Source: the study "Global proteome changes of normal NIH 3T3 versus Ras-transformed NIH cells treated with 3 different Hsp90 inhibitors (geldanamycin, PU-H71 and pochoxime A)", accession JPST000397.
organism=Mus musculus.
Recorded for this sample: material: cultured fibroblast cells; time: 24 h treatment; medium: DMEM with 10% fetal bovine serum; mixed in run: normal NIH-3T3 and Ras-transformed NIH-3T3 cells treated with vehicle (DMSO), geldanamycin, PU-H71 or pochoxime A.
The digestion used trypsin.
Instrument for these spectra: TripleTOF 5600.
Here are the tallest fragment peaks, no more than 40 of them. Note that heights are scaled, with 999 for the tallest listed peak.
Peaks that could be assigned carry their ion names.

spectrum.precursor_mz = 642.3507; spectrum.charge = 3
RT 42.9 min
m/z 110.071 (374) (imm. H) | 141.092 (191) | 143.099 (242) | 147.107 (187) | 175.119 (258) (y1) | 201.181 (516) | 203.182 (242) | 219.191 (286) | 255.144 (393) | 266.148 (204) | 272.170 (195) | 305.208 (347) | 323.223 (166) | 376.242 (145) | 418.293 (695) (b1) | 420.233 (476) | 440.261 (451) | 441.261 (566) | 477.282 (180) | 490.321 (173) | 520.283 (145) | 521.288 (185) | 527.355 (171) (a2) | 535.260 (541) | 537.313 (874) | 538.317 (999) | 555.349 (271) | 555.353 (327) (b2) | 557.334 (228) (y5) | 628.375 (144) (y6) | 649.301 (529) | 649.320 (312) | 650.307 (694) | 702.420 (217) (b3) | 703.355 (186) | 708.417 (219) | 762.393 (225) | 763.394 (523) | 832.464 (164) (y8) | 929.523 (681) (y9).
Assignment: [iTRAQ8plex]-LHFFM[Oxidation]PGFAPLTAR (99%)
Modifications: an iTRAQ 8-plex tag on the N-terminus and oxidation on M5; Monoisotopic mass: 1924.0336 Da; Precursor error: -1.7 ppm; Explained intensity: 23%; Bond coverage: 8 of 13; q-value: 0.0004; Precursor neutral mass: 1924.030 Da